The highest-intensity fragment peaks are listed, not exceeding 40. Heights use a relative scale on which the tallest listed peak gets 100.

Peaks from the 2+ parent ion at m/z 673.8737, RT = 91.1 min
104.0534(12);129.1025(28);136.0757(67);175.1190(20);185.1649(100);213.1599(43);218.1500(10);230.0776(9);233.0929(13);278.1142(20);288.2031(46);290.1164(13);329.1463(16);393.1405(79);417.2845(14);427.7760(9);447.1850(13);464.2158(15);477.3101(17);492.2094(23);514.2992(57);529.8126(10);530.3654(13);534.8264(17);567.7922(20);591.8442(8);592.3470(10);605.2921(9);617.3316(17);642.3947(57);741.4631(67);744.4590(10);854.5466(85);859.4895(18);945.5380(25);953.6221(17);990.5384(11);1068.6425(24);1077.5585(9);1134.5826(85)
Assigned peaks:
218.1500  y2
417.2845  y4
530.3654  y5
744.4590  y7
859.4895  y8
990.5384  y9
1077.5585  y10
1134.5826  y11
567.7922  y11 2+
617.3316  y12 2+
213.1599  b2
129.1025  y1-H2O
185.1649  a2
104.0534  immonium M
Proposed sequence: LVGSMDDVIAKAK (confidence 0.99)
Mods: none; Mass error: +3.9 ppm; Bond coverage: 9 of 12; Species: Staphylococcus aureus; Measured neutral mass: 1345.733 Da
Further peaks fit a co-eluting peptide: YNDVLVKPEIR, 2+, precursor 673.38. Ions: y1 175.1190, b2 278.1142, y2 288.2031, b3 393.1405, b4 492.2094, y4 514.2992, b5 605.2921, y5 642.3947, y6 741.4631, y7 854.5466, y9 1068.6425

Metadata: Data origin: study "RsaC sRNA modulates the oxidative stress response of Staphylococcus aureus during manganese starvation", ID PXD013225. The material is from Staphylococcus aureus. Experimental condition: material: cytoplasmic proteins; method: label-free nanoLC-MS/MS. The digesting enzyme was trypsin.